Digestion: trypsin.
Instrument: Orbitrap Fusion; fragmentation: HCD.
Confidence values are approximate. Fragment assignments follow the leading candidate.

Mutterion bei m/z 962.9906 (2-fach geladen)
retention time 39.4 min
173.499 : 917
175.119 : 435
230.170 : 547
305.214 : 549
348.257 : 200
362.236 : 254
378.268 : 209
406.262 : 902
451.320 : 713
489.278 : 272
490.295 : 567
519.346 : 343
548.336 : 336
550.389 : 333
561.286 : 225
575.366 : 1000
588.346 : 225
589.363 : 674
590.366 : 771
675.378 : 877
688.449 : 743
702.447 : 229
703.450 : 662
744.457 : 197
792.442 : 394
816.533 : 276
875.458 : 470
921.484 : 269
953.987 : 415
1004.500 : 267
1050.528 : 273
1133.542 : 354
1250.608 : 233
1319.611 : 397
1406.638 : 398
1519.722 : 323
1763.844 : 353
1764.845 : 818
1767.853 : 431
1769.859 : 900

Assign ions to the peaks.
{"y(1) +R": 175.119, "y(5)": 489.278, "y(6) +V": 588.346, "y(7) +S": 675.378, "y(9) +AE": 875.458, "y(10) +E": 1004.500, "y(11) +E": 1133.542, "y(13) +GE": 1319.611, "y(14) +S": 1406.638, "y(15) +L": 1519.722, "b(1) +[TMTpro]-T": 406.262, "b(2) +L": 519.346, "b(5) +SGE": 792.442, "b(6) +E": 921.484, "b(7) +E": 1050.528, "b(9) +AE": 1250.608, "a(1)": 378.268, "precursor-H2O++": 953.987, "whole tag": 305.214}

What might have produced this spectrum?
[TMTpro]-TLSGEEEAESVGVASR [99%]

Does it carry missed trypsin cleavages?
Missed cleavages: none.

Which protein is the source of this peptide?
BLOC-1-related complex subunit 6 (Borcs6, Q66H43), residues 41 to 56.

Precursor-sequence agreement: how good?
The m/z calculates to 962.9928, so the error is -2.3 ppm.

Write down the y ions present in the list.
y1, y5, y6, y7, y9, y10, y11, y13, y14 and y15.